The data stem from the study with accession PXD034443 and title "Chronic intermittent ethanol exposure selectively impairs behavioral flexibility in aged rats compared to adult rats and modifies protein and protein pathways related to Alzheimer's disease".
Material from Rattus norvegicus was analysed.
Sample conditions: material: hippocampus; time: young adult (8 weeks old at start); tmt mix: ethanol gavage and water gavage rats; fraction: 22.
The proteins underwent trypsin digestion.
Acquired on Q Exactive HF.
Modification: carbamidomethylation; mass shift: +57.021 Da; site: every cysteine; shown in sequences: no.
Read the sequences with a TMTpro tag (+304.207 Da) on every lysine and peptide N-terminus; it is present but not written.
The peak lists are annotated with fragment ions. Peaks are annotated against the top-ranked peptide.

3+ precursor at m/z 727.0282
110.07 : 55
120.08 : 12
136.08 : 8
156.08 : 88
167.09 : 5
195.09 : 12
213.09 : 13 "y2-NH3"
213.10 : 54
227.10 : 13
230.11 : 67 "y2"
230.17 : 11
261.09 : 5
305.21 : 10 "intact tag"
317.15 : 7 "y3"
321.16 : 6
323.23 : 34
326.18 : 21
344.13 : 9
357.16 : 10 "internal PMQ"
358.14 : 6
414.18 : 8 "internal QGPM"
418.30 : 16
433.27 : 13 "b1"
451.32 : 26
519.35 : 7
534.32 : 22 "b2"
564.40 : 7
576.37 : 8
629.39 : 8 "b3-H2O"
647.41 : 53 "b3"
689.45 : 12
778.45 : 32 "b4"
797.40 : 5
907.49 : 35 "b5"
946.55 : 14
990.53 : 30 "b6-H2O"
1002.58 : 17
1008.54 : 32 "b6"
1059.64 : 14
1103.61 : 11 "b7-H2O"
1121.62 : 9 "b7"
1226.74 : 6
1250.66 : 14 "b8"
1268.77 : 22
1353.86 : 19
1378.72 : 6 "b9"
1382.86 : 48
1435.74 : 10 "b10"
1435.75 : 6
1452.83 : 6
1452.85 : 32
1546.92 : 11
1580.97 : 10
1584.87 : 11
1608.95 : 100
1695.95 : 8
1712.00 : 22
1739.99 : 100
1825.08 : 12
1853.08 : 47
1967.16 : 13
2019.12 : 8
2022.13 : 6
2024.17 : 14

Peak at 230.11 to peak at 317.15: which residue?
Here the gap is 87.04, a match for serine (S) with its residue mass of 87.03.

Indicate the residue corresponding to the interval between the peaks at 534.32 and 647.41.
Gap 113.09: leucine or isoleucine (L/I), residue mass 113.08.

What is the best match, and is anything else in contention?
QTIMETLEQGPMQASPN
Probability: 99%

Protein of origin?
Exocyst complex component 3 (Exoc3, Q62825), residues 719 to 735.

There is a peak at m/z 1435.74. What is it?
Peak m/z 1435.74 -> b10: the first 10 residues (QTIMETLEQG), charge 1+.

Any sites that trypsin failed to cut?
None present.

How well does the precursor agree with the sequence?
Since the calculated m/z is 727.0280, the error works out to +0.3 ppm.